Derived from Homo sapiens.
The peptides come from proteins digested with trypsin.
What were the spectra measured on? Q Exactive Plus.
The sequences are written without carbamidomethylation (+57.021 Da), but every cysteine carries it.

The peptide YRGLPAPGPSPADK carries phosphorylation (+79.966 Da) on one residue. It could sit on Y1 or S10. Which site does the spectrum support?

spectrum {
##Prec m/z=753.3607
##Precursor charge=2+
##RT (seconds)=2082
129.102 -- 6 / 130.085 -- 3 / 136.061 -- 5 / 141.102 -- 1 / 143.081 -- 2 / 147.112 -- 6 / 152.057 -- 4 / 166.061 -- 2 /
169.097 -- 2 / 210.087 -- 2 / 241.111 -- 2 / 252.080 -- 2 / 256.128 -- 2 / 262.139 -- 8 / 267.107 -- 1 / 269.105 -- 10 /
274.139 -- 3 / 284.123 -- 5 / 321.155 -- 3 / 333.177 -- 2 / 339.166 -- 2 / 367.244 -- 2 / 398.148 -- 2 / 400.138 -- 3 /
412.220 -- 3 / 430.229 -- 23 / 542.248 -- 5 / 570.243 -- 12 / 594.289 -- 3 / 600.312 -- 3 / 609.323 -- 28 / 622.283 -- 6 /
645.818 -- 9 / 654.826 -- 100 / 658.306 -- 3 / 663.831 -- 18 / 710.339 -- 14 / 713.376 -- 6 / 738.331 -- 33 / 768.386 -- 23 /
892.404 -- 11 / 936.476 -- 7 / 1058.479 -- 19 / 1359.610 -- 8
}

b4 at 570.243, b6 at 738.331 and y8 at 768.386: consistent with Y1, not with S10. It is on Y1, making the peptide Y(+79.97)RGLPAPGPSPADK.

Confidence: almost certain
Peak identities:
- 147.11: y1
- 262.14: y2
- 333.18: y3
- 430.23: y4
- 768.39: y8
- 936.48: y10
- 400.14: b2
- 570.24: b4
- 738.33: b6
- 892.40: b8
- 1359.61: b13
- 129.10: y1-H2O
- 130.09: y1-NH3
- 412.22: y4-H2O
- 1058.48: b10-H2O
- 542.25: a4
- 710.34: a6
- 256.13: internal SPA
- 284.12: internal PAD
- 339.17: internal PGPS